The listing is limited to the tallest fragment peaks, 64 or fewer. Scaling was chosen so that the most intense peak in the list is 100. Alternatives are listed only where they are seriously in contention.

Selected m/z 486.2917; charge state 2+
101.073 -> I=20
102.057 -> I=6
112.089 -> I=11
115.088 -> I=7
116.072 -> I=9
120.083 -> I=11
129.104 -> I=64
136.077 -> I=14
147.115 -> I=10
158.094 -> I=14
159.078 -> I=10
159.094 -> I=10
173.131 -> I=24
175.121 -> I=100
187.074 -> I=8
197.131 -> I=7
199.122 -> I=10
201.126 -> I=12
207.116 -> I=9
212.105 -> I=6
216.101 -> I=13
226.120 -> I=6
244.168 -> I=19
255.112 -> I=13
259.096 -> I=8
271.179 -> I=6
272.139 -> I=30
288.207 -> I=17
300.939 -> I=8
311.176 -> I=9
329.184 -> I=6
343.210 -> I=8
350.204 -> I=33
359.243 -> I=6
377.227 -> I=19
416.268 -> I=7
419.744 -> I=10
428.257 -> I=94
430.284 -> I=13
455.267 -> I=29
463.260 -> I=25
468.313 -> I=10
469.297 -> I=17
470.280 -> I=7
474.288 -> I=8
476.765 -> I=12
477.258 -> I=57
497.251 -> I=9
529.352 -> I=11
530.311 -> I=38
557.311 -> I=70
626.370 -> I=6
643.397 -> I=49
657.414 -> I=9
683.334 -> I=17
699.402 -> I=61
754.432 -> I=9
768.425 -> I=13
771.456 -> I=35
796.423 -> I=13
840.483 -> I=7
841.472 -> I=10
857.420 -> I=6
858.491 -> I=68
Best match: ISQLNQLR (50%) or LSQLNQLR (50%)
Peaks accounted for under the best match: 175.121 -> y1, 288.207 -> y2, 416.268 -> y3, 530.311 -> y4, 643.397 -> y5, 771.456 -> y6, 858.491 -> y7, 201.126 -> b2, 329.184 -> b3, 158.094 -> y1-NH3, 271.179 -> y2-NH3, 626.370 -> y5-NH3, 754.432 -> y6-NH3, 840.483 -> y7-H2O, 311.176 -> b3-H2O, 173.131 -> a2, 101.073 -> Q immonium, 112.089 -> R-NH3 immonium
Likely co-fragmented peptide: DAEQVAALR/2 at m/z 486.77, with 187.074 -> b2, 359.243 -> y3, 430.284 -> y4, 529.352 -> y5, 657.414 -> y6

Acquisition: The sample: material: bacterial cells; medium: meat simulation medium; time: exponential growth phase. Enzyme used for proteolysis: trypsin. Fragmentation was carried out by HCD, with Q Exactive HF-X as the instrument.